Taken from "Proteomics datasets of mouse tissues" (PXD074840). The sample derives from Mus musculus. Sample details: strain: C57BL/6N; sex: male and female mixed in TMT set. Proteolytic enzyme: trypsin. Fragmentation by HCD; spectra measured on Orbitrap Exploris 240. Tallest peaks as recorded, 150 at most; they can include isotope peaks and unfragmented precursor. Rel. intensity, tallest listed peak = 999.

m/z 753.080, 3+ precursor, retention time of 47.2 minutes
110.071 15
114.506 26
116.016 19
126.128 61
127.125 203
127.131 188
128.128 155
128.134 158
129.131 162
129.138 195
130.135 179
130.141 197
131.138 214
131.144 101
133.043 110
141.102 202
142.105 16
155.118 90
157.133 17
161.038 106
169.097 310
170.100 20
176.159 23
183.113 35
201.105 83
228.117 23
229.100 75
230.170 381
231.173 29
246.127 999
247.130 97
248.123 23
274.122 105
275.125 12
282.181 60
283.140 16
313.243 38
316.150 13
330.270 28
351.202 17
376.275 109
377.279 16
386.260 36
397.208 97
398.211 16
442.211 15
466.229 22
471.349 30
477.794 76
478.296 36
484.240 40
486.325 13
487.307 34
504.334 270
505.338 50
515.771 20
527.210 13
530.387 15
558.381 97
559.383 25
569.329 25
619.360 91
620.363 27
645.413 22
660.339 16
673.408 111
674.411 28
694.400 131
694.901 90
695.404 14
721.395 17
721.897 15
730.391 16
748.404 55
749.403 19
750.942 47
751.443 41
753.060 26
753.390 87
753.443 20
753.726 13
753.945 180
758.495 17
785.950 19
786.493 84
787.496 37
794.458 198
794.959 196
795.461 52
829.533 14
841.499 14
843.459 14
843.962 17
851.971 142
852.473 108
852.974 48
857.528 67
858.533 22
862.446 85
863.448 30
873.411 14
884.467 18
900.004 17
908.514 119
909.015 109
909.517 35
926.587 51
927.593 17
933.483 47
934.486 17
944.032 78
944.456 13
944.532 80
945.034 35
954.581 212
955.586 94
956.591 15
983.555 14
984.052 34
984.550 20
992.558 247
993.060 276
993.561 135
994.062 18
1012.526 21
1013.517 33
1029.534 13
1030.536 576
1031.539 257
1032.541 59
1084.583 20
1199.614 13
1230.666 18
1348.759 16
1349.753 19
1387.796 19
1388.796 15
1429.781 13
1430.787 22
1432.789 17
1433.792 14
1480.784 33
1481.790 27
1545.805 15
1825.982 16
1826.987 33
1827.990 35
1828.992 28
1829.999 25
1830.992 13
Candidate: C[+57.0215]IPALDSLK[+229.1629]PANEDQK[+229.1629] - 0.99
Mods: carbamidomethylation on C1, a TMT 6/10/11-plex tag on K9 and a TMT 6/10/11-plex tag on K16
Chemical formula: C92[13C]8H167N23[15N]2O31S
Monoisotopic mass: 2256.2190 Da
Measured neutral mass: 2256.218 Da
Order not shown by the fragments: C1-I2
Peak annotations: 126.128: tag reporter, 127.125: tag reporter, 127.131: tag reporter, 128.128: tag reporter, 128.134: tag reporter, 129.131: tag reporter, 129.138: tag reporter, 130.135: tag reporter, 130.141: tag reporter, 131.138: tag reporter, 131.144: tag reporter, 133.043: a1, 141.102: internal PA-CO, 142.105: internal PA-CO iso1, 169.097: internal PA, 170.100: internal PA iso1, 230.170: intact tag, 231.173: intact tag iso1, 246.127: a2, 247.130: a2 iso1, 274.122: b2, 275.125: b2 iso1, 282.181: internal IPA, 283.140: internal PAN, 316.150: internal LDS, 376.275: y1, 377.279: y1 iso1, 397.208: internal PALD, 398.211: internal PALD iso1, 442.211: b4, 471.349: internal LK[+229.1629], 484.240: internal PALDS, 486.325: y2-H2O, 487.307: y2-NH3, 504.334: y2, 505.338: y2 iso1, 515.771: y7^2, 527.210: internal PANED, 558.381: internal SLK[+229.1629], 559.383: internal SLK[+229.1629] iso1, 619.360: y3, 620.363: y3 iso1, 673.408: internal DSLK[+229.1629], 674.411: internal DSLK[+229.1629] iso1, 694.400: y8^2, 694.901: y8^2 iso1, 695.404: y8^2 iso2, 730.391: y4-H2O, 748.404: y4, 749.403: y4 iso1, 750.942: y9^2, 751.443: y9^2 iso1, 785.950: y10-NH3^2, 794.458: y10^2, 794.959: y10^2 iso1, 795.461: y10^2 iso2, 843.459: y11-NH3^2, 843.962: y11-NH3^2 iso1, 851.971: y11^2, 852.473: y11^2 iso1, 852.974: y11^2 iso2, 862.446: y5, 863.448: y5 iso1, 900.004: y12-NH3^2, 908.514: y12^2, 909.015: y12^2 iso1, 909.517: y12^2 iso2, 933.483: y6, 934.486: y6 iso1, 944.032: y13^2, 944.532: y13^2 iso1, 945.034: y13^2 iso2, 983.555: y14-H2O^2, 984.052: y14-NH3^2, 984.550: y14-NH3^2 iso1, 992.558: y14^2, 993.060: y14^2 iso1, 993.561: y14^2 iso2, 994.062: y14^2 iso3, 1012.526: y7-H2O, 1013.517: y7-NH3, 1030.536: y7, 1031.539: y7 iso1, 1032.541: y7 iso2, 1387.796: y8, 1388.796: y8 iso1